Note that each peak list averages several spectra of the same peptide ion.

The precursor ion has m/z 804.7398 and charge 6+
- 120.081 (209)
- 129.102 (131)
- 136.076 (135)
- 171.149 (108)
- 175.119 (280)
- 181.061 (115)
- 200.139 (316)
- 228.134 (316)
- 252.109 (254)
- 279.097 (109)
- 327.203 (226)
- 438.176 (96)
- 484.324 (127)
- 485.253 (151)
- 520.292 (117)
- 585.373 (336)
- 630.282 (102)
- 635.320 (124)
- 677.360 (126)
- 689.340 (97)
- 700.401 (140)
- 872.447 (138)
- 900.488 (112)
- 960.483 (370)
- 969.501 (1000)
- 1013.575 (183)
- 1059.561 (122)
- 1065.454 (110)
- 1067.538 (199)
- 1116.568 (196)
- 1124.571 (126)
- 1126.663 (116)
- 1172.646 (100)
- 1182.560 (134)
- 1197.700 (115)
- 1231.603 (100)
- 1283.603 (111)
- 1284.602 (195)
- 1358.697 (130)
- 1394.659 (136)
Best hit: VVAENTEHHQLVC[+57.0215]KGALQEILNVC[+57.0215]SQVRHN[+0.9840]GEIVPLDDTMLR [40%]; else VVAEN[+0.9840]TEHHQLVC[+57.0215]KGALQEILNVC[+57.0215]SQVRHNGEIVPLDDTMLR [15%]; else VVAENTEHHQLVC[+57.0215]KGALQEILN[+0.9840]VC[+57.0215]SQVRHNGEIVPLDDTMLR [5%]
The fragments leave the site open.
Fragment matches (first sequence): 175.119 = y1, 520.292 = y4, 635.320 = y5, 960.483 = y8, 1059.561 = y9, 1172.646 = y10, 1358.697 = y12, 171.149 = a2, 327.203 = int(LNV)

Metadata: organism=Escherichia coli. The peptide ions were fragmented by HCD.